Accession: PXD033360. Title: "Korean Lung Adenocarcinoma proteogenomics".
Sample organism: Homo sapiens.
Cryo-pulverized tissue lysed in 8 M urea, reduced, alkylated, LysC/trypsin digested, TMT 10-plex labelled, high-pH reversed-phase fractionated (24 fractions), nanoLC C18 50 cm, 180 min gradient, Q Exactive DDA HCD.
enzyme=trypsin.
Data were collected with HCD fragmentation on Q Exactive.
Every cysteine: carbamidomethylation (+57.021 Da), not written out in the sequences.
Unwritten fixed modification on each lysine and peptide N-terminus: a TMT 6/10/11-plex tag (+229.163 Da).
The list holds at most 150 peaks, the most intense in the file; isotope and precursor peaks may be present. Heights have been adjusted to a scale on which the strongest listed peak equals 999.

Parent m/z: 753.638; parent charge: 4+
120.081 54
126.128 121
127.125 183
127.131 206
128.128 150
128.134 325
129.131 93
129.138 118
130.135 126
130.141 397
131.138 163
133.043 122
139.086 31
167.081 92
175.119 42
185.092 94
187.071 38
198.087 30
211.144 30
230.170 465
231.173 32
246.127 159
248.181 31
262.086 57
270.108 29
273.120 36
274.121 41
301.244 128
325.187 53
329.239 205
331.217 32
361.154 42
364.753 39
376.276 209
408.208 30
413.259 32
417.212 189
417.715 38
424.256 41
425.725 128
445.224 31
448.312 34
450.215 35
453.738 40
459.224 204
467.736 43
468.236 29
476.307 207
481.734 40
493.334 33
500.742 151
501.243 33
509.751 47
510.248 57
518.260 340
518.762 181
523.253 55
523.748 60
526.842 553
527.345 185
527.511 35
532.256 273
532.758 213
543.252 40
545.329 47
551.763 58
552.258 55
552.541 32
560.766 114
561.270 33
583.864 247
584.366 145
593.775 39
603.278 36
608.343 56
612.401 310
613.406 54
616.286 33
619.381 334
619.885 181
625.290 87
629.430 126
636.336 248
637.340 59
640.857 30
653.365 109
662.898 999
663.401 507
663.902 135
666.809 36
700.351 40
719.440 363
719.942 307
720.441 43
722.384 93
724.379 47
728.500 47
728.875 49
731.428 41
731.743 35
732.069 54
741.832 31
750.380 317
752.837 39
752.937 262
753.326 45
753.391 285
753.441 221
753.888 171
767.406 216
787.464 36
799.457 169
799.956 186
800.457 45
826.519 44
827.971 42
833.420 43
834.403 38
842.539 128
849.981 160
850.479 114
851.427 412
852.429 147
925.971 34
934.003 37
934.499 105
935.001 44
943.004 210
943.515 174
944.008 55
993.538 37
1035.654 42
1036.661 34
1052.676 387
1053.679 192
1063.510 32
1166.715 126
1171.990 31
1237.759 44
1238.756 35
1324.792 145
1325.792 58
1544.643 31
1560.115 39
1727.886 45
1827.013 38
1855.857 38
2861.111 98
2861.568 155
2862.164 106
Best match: VFCNM[Oxidation]ETGETCISANPLNVPRK
P(correct): 0.90
Modifications: oxidation on M5; Formula: C122[13C]8H213N33[15N]2O40S3; Calculated mass: 3010.5080 Da; Matched intensity: 64%; Bond coverage: 17 of 21; Taxon: Homo sapiens; Order not fixed by the main ion series: M5-E6, G8-E9, P16-L17, P20-R21
Peak identities:
- 120.081: imm. F
- 126.128: reporter
- 127.125: reporter
- 127.131: reporter
- 128.128: reporter
- 128.134: reporter
- 129.131: reporter
- 129.138: reporter
- 130.135: reporter
- 130.141: reporter
- 131.138: reporter
- 133.043: imm. C(cam)
- 187.071: int. GE
- 211.144: int. PL
- 230.170: intact tag
- 231.173: intact tag 13C
- 246.127: int. CI-CO
- 262.086: int. NM[Oxidation]
- 273.120: int. SAN
- 274.121: int. CI
- 301.244: a(1)
- 325.187: int. NPL
- 329.239: b(1)
- 361.154: int. CIS
- 364.753: y(4)²⁺
- 376.276: y(1)
- 413.259: y(9)³⁺
- 424.256: int. PLNV
- 448.312: a(2)
- 476.307: b(2)
- 526.842: y(7)²⁺
- 527.345: y(7)²⁺ 13C
- 583.864: y(8)²⁺
- 584.366: y(8)²⁺ 13C
- 608.343: a(3)
- 612.401: y(3)-NH3
- 613.406: y(3)-NH3 13C
- 619.381: y(9)²⁺
- 619.885: y(9)²⁺ 13C
- 629.430: y(3)
- 636.336: b(3)
- 637.340: b(3) 13C
- 662.898: y(10)²⁺
- 663.401: y(10)²⁺ 13C
- 663.902: y(10)²⁺ 13C2
- 719.440: y(11)²⁺
- 719.942: y(11)²⁺ 13C
- 720.441: y(11)²⁺ 13C2
- 722.384: a(4)
- 728.500: y(4)
- 750.380: b(4)
- 799.457: y(12)²⁺
- 799.956: y(12)²⁺ 13C
- 800.457: y(12)²⁺ 13C2
- 833.420: b(5)-CH4SO
- 842.539: y(5)
- 849.981: y(13)²⁺
- 850.479: y(13)²⁺ 13C
- 934.003: y(15)-H2O²⁺
- 934.499: y(15)-NH3²⁺
- 935.001: y(15)-NH3²⁺ 13C
- 943.004: y(15)²⁺
- 993.538: y(16)²⁺
- 1035.654: y(7)-NH3
- 1036.661: y(7)-NH3 13C
- 1052.676: y(7)
- 1053.679: y(7) 13C
- 1063.510: b(7)-CH4SO
- 1166.715: y(8)
- 1237.759: y(9)
- 1238.756: y(9) 13C
- 1324.792: y(10)
- 1325.792: y(10) 13C